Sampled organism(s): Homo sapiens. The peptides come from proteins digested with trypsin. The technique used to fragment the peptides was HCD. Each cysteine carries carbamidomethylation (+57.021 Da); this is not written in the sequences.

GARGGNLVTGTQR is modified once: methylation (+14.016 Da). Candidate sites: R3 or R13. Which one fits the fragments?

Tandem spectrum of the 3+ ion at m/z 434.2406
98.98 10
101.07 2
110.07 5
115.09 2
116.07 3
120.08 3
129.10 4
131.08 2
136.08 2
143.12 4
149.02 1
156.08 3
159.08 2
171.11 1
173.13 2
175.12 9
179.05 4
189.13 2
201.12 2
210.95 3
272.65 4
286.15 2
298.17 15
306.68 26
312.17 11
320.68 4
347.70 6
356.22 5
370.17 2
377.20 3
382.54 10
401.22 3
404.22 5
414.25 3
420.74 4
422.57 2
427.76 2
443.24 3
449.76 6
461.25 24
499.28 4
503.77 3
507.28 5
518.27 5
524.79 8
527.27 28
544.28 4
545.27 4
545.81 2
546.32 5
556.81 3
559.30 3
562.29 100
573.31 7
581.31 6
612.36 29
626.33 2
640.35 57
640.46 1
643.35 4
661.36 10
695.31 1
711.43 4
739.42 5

The modification lies on R3, hence GAR[Methyl]GGNLVTGTQR. Evidence: b6 at 527.27, y5 at 562.29 and b7 at 640.35. Fits R3. Does not fit R13.

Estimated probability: 99%
Assigned peaks: a2 at 101.07, internal TG-CO at 131.08, internal TG at 159.08, internal VT-CO at 173.13, y1 at 175.12, internal VT at 201.12, y5-H2O 2+ at 272.65, y2-NH3 at 286.15, b7-NH3 2+ at 312.17, b7 2+ at 320.68, y3 at 404.22, b9 2+ at 420.74, y4-H2O at 443.24, y4 at 461.25, a6 at 499.28, b6 at 527.27, y5-H2O at 544.28, y5-NH3 at 545.27, y5 at 562.29, a7 at 612.36, b7 at 640.35, y6-H2O at 643.35, y6 at 661.36, a8 at 711.43, b8 at 739.42